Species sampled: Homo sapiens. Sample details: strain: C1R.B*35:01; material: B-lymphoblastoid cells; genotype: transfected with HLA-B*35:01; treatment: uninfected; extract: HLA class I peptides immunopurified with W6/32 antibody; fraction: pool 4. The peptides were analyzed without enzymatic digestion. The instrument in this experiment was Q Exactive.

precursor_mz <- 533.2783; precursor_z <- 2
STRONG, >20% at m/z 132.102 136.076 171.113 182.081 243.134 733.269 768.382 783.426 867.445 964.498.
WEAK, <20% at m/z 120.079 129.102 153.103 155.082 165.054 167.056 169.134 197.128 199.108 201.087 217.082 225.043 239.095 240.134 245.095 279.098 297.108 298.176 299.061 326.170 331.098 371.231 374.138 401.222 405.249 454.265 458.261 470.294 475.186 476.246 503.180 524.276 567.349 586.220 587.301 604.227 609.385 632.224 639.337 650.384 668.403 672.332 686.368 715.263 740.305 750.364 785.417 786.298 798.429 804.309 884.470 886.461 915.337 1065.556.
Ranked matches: {"TPVEKLTDY": 0.99}
Mods: none
Formula: C48H76N10O17
Calculated monoisotopic mass: 1064.5390 Da
Bonds covered: 7 of 8
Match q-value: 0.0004
Taxon: Homo sapiens
Measured neutral mass: 1064.542 Da
Fragment matches:
mz,ion
964.498,y8+
867.445,y7+
768.382,y6+
136.076,Imm-Y
182.081,y1+
171.113,a2+
197.128,int. PV
169.134,int. PV-CO
199.108,b2+
639.337,y5+
668.403,b6+
297.108,y2+
750.364,y6-H2O+
470.294,int. VEKL
371.231,int. EKL
567.349,int. PVEKL
524.276,parent-H2O++
217.082,int. TD
454.265,int. PVEK
650.384,b6-H2O+
884.470,b8+
458.261,int. KLTD
298.176,b3+
326.170,int. PVE
279.098,y2-H2O+
Likely interfering peptide: TPM[Oxidation]EEEAEL (2+, m/z 532.73): y1+ 132.102, b4+ 475.186, b5+ 604.227, b6+ 733.269, b7+ 804.309